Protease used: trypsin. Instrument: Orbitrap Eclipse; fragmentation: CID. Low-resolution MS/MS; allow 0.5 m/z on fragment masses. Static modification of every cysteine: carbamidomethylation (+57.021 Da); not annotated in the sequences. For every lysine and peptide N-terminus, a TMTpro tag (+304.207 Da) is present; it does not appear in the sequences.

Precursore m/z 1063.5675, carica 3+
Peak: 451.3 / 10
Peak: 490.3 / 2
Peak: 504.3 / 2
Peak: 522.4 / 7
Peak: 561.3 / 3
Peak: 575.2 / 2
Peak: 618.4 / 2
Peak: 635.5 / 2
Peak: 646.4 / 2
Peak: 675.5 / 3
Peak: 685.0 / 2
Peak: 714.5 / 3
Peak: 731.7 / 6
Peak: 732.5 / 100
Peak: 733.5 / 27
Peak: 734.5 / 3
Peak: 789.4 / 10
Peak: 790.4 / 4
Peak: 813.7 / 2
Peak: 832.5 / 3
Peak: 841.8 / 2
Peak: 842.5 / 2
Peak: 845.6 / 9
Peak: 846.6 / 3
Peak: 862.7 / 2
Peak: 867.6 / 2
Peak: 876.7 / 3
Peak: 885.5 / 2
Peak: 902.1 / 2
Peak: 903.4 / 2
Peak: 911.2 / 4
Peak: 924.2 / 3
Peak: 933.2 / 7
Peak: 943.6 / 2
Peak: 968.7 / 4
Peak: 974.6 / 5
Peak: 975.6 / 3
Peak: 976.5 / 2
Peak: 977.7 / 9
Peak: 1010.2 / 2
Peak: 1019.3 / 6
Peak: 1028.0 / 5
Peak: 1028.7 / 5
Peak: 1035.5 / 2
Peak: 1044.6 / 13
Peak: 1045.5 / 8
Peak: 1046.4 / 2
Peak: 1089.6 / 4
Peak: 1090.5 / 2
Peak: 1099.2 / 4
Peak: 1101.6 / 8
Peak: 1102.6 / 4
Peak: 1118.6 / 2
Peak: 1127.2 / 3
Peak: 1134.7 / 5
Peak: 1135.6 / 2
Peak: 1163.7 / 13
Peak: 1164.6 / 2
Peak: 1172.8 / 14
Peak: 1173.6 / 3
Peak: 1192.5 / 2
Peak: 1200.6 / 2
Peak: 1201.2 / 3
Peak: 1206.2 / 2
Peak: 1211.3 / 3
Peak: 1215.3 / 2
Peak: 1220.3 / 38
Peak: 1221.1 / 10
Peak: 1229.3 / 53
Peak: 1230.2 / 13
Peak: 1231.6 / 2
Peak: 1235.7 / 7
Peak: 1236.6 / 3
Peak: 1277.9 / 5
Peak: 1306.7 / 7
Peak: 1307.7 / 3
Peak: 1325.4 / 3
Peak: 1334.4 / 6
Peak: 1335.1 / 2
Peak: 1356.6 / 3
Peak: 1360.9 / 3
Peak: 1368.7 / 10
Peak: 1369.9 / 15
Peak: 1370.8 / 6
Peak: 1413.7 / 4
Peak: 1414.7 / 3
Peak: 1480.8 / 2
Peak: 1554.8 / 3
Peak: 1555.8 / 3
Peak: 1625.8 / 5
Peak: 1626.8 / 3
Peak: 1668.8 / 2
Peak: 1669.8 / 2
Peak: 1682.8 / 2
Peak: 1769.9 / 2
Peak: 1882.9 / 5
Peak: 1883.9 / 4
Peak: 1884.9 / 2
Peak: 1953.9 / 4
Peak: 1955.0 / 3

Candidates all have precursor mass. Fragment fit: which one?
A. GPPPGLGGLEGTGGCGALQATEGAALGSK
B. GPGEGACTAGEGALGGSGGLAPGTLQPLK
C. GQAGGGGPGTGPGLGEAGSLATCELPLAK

C - GQAGGGGPGTGPGLGEAGSLATCELPLAK. The counts of b and y ions that match are 6 for A, 7 for B and 28 for C.

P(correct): 99%
Fragment ions:
451.3  y1
490.3  b2
522.4  y2
561.3  b3
635.5  y3
675.5  b5
732.5  y4
733.5  y4 iso1
789.4  b7
790.4  b7 iso1
845.6  y5
846.6  y5 iso1
911.2  y15(2+)
943.6  b9
974.6  y6
975.6  y6 iso1
977.7  b21(2+)
1028.0  b22(2+)
1044.6  b10
1045.5  b10 iso1
1101.6  b11
1102.6  b11 iso1
1134.7  y7
1135.6  y7 iso1
1163.7  b24-H2O(2+)
1172.8  b24(2+)
1200.6  y22(2+)
1220.3  b25-H2O(2+) or y23-H2O(2+)
1229.3  y23(2+) or b25(2+)
1235.7  y8
1236.6  y8 iso1
1306.7  y9
1307.7  y9 iso1
1334.4  b27(2+)
1368.7  b14
1369.9  b28(2+)
1554.8  b16
1555.8  b16 iso1
1625.8  b17
1626.8  b17 iso1
1769.9  b19
1882.9  b20
1883.9  b20 iso1
1953.9  b21
1955.0  b21 iso1